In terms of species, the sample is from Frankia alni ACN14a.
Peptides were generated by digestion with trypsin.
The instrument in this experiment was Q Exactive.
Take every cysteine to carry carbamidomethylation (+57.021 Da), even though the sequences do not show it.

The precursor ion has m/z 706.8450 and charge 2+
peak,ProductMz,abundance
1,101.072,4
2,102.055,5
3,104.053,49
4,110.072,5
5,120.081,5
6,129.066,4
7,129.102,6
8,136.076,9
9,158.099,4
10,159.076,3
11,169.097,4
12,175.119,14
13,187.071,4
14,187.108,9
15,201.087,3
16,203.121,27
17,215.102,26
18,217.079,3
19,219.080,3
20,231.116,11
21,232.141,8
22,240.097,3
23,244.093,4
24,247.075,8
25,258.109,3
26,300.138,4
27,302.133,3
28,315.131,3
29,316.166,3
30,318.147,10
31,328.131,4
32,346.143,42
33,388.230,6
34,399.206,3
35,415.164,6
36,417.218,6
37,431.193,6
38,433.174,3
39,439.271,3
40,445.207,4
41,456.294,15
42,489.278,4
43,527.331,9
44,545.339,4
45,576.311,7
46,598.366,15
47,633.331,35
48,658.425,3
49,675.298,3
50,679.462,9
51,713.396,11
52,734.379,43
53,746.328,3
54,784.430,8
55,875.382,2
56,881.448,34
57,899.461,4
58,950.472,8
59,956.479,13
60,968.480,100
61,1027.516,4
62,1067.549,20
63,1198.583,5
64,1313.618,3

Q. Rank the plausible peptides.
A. VDMVSFTGSTGVGR
How sure: 99%
Other candidates: none

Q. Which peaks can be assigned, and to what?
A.
ion	m/z
imm M	104.053
imm F	120.081
TG internal	159.076
y1	175.119
a2	187.108
MV-CO internal	203.121
b2	215.102
DM-CO internal	219.080
MV internal	231.116
y2	232.141
DM internal	247.075
a3	318.147
b3-H2O	328.131
b3	346.143
y4	388.230
a4	417.218
DMVS internal	433.174
b4	445.207
y5	489.278
y6	576.311
y7	633.331
y8	734.379
y9	881.448
y10-H2O	950.472
y10	968.480
y11	1067.549
y12	1198.583
y13	1313.618

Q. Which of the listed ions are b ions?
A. b2, b3 and b4.

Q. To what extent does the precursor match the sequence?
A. From the calculated m/z, 706.8456, an error of -0.8 ppm follows.